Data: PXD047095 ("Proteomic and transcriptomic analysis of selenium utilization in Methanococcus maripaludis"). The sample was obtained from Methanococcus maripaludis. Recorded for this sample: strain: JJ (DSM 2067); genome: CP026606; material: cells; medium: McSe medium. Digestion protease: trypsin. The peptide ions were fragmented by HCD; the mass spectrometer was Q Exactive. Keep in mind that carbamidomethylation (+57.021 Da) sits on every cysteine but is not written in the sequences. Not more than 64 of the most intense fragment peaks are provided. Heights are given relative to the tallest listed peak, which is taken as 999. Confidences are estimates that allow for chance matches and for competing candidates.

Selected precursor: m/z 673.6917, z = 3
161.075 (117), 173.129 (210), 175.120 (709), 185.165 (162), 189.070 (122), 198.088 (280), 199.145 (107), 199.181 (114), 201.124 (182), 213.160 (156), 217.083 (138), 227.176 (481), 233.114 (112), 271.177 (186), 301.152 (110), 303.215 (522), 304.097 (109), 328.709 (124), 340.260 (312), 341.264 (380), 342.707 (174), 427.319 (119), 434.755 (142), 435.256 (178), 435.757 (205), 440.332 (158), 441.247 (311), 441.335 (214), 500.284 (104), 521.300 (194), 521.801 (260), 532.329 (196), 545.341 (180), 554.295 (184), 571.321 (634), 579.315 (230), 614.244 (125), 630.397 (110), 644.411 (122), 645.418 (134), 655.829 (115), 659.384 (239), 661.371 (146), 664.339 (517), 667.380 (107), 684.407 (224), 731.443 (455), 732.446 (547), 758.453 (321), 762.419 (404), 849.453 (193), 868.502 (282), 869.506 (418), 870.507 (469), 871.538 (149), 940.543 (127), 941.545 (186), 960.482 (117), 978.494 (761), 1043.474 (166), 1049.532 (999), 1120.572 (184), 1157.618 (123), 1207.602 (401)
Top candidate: [+43.0058]-VKTQAIQSAAESTEMLLR (confidence 0.45); alternatively VK[+43.0058]TQAIQSAAESTEMLLR (confidence 0.40)
Localization is not certain.
Precursor neutral mass: 2018.053 Da
Peak identities for the leading candidate: {"y1": 175.120, "b2": 271.177, "int TQA": 301.152, "b6^2": 342.707, "b8-H2O^2": 441.247, "b4": 500.284, "y4": 532.329, "b5-NH3": 554.295, "b5": 571.321, "y5": 661.371, "b6-NH3": 667.380, "b6": 684.407, "y6": 762.419, "y7": 849.453, "y8-H2O": 960.482, "y8": 978.494, "y9": 1049.532, "y10": 1120.572, "y11": 1207.602}